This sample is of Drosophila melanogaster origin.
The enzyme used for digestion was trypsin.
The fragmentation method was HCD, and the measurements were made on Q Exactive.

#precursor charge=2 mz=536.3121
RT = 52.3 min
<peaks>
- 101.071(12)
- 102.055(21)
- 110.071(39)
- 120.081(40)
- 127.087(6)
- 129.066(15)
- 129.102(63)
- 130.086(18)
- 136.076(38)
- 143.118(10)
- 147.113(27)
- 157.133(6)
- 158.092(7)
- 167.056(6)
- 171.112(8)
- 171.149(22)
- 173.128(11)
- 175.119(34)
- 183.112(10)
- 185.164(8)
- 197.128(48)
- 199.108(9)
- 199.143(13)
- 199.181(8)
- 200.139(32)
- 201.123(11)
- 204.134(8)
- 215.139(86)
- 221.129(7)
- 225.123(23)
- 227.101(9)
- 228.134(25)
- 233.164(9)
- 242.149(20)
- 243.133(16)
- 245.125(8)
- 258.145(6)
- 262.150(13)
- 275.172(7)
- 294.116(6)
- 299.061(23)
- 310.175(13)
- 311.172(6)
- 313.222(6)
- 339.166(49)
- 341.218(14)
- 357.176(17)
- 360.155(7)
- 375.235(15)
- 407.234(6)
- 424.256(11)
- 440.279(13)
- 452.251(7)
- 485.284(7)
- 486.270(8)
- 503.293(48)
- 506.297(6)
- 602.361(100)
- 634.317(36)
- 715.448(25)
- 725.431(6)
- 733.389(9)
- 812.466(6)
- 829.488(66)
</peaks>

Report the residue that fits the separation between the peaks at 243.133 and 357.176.
They sit 114.043 apart, and that matches asparagine (N) (residue mass 114.043).

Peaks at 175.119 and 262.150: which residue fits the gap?
The separation is 87.031, consistent with serine (S) at residue mass 87.032.

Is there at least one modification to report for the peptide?
No, none to report.

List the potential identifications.
EINIVQLSR
Probability correct: 99%

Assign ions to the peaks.
m/z 101.071: imm Q
m/z 102.055: a_1
m/z 158.092: y_1-17
m/z 173.128: internal-LS-28
m/z 175.119: y_1
m/z 183.112: internal-LS-18
m/z 200.139: internal-IN-28
m/z 201.123: internal-LS
m/z 215.139: a_2
m/z 225.123: b_2-18
m/z 228.134: internal-IN
m/z 242.149: internal-QL
m/z 243.133: b_2
m/z 245.125: y_2-17
m/z 262.150: y_2
m/z 339.166: b_3-18
m/z 341.218: internal-INI
m/z 357.176: b_3
m/z 375.235: y_3
m/z 452.251: b_4-18
m/z 485.284: y_4-18
m/z 486.270: y_4-17
m/z 503.293: y_4
m/z 602.361: y_5
m/z 715.448: y_6
m/z 812.466: y_7-17
m/z 829.488: y_7

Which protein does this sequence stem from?
Mediator of RNA polymerase II transcription subunit 30 (MED30, Q9W0P3), residues 176 to 184.

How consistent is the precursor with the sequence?
theoretical_mz=536.3115; error=+1.2 ppm.

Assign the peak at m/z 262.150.
What appears at m/z 262.150 is y_2, namely the last 2 residues (SR), charge 1+.

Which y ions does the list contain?
y1, y2, y3, y4, y5, y6 and y7.